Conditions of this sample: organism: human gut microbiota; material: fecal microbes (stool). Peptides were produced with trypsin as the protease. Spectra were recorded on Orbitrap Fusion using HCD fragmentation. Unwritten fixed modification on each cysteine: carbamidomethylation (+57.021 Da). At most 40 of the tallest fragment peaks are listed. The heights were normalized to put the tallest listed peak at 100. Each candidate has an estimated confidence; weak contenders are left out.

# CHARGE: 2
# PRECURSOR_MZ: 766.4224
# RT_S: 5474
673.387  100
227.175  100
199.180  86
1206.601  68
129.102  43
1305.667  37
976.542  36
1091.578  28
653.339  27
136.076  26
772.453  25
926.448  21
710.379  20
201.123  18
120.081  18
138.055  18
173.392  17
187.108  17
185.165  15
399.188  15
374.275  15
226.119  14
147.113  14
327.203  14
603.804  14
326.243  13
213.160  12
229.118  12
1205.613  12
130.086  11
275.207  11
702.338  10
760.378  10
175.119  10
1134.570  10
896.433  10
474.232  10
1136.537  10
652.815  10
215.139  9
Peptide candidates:
#1 ILVDDGFVPSDVKK (almost certain)
Modifications: none; Calculated mass: 1530.8294 Da; Precursor mass error: +0.6 ppm; Explained intensity: 72%; Bonds covered: 9 of 13
Labelled peaks:
* 120.081 = imm(F)
* 129.102 = y1-H2O+
* 130.086 = y1-NH3+
* 147.113 = y1+
* 185.165 = int LV-CO
* 199.180 = a2+
* 213.160 = int LV
* 227.175 = b2+
* 275.207 = y2+
* 326.243 = b3+
* 374.275 = y3+
* 399.188 = int VPSD
* 603.804 = y11++
* 653.339 = y12++
* 673.387 = y6+
* 760.378 = b7+
* 772.453 = y7+
* 976.542 = y9+
* 1091.578 = y10+
* 1206.601 = y11+
* 1305.667 = y12+